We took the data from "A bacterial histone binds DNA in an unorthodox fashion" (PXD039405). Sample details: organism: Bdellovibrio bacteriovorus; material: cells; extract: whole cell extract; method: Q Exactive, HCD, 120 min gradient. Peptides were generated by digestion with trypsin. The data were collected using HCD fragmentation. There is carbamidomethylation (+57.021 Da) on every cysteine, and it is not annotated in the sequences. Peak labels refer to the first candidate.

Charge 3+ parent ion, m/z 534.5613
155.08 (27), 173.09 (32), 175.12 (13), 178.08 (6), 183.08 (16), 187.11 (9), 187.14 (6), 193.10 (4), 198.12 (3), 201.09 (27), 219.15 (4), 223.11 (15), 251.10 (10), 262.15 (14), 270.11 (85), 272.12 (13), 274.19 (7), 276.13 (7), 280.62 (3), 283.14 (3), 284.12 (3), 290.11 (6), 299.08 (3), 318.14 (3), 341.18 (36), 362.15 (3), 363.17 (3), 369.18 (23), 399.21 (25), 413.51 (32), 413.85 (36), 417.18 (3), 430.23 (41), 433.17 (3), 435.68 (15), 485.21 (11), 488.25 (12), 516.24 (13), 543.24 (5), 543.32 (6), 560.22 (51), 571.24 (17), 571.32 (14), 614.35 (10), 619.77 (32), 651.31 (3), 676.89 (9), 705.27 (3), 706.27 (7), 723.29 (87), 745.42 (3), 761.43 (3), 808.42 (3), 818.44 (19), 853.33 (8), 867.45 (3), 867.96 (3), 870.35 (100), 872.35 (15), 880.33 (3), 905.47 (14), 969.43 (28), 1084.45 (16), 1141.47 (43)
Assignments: -
Proposed peptide: unidentified
Measured neutral mass: 1600.662 Da